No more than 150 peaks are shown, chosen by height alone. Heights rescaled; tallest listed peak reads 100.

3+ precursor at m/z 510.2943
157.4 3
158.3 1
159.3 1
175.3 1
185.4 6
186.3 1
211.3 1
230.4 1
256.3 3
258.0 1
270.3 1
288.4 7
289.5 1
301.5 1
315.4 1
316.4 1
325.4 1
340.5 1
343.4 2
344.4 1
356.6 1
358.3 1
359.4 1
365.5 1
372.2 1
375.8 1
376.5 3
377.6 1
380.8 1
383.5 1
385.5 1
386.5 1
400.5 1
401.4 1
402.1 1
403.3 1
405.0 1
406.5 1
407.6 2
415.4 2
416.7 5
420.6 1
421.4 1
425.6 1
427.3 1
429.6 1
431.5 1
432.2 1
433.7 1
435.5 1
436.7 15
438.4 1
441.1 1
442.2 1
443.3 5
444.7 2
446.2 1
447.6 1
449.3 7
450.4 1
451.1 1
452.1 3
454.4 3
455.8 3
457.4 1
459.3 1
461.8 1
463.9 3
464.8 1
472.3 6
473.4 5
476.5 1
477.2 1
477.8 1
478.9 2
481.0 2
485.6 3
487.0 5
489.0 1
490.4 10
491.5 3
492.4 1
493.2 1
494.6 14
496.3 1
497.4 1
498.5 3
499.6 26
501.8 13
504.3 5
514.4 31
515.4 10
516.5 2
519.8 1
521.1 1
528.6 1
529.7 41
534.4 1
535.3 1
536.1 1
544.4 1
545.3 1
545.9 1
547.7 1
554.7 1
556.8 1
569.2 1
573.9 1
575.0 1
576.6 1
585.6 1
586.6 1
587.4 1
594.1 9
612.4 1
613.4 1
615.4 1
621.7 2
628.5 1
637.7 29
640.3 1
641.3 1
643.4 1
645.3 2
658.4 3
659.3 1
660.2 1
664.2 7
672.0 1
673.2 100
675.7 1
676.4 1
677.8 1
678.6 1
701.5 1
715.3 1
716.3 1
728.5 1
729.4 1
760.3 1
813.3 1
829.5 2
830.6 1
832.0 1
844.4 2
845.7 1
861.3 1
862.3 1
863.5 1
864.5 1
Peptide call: ALASEWK[TMT6plex]PEIR, probability 99%
Mods: a TMT 6/10/11-plex tag on K7
Formula: C67[13C]4H114N17[15N]O19
Calculated mass: 1527.8612 Da
Precursor error: -0.1 ppm
Explained intensity: 62%
Organism: Mus musculus
Order not shown by the fragments: A1-L2, P8-E9, I10-R11
Fragment annotation:
185.4: b2+
256.3: b3+
288.4: y2+
436.7: y5++
454.4: b5-H2O+
472.3: b5+
499.6: b7-H2O++
514.4: y4+
515.4: y4+ M+1
529.7: y6++
594.1: y7++
621.7: b9++
637.7: y8++
658.4: b6+
659.3: b6+ M+1
673.2: y9++

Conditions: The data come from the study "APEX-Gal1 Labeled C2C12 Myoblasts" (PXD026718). Material from Mus musculus was analysed. Sample conditions: strain: C2C12; material: myoblast cells; treatment: APEX-galectin-1 proximity labeling; extract: streptavidin enrichment of biotinylated proteins. Cleaved with trypsin. Recorded with CID fragmentation (instrument: Orbitrap Fusion). Fragment masses are of low resolution, good to about 0.5 m/z.